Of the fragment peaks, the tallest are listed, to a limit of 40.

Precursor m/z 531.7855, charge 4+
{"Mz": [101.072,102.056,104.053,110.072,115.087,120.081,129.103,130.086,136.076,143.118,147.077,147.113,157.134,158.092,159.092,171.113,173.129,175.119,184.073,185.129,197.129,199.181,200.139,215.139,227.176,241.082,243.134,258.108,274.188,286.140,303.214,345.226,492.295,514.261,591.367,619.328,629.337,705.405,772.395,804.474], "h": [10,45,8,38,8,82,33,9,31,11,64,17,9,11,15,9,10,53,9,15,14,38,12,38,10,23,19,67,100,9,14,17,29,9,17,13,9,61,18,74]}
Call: LLEIFNHTLRDPQSADVR (0.90)
Modified residues: none; Molecular formula: C93H150N28O29; Calculated mass: 2123.1124 Da; Matched intensity: 39%; Bond coverage: 5 of 17; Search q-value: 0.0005; From protein: Karyopherin Kap123 (NCU05650, Q7S610); Species: Neurospora crassa
Peak identities: Q immonium (101.072), E immonium (102.056), H immonium (110.072), F immonium (120.081), y1-NH3 (158.092), y1 (175.119), a2 (199.181), b2 (227.176), y2 (274.188), int. ADV (286.140), y11^2+ (629.337), y7 (772.395)

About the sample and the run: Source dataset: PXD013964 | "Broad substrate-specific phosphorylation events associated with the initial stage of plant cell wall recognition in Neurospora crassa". The sample material stems from Neurospora crassa. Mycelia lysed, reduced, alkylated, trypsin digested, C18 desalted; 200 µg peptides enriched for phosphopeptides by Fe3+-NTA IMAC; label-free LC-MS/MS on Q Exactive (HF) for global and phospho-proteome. Digest: trypsin.